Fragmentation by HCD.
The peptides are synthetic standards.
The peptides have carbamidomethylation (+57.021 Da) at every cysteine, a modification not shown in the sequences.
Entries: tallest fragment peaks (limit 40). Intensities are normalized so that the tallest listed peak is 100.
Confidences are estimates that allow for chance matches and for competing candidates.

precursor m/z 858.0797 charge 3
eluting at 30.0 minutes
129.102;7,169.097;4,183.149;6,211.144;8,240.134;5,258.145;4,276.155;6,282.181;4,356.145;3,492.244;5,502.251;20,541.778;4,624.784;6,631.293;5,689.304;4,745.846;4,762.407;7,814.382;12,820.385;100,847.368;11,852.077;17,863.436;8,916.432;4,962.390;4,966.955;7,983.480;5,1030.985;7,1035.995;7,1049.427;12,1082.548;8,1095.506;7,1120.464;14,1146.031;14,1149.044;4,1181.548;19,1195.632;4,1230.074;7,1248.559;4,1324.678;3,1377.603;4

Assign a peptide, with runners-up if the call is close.
#1 IPATEQTNQVIEKASDSEEPEEK	almost certain

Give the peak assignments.
129.102 → y1-H2O
169.097 → int PA
183.149 → a2
211.144 → b2
258.145 → y2-H2O
276.155 → y2
282.181 → b3
356.145 → int EEP
502.251 → y4
624.784 → y11++
631.293 → y5
689.304 → y12++
745.846 → y13++
762.407 → b14++
820.385 → y22+++
847.368 → y7
852.077 → precursor-H2O+++
863.436 → b16++
916.432 → y16++
962.390 → y8
966.955 → y17++
983.480 → b9
1030.985 → y18++
1035.995 → b19++
1049.427 → y9
1082.548 → b10
1095.506 → y19++
1120.464 → y10
1146.031 → y20++
1149.044 → b21++
1181.548 → y21++
1195.632 → b11
1230.074 → y22++
1248.559 → y11
1324.678 → b12
1377.603 → y12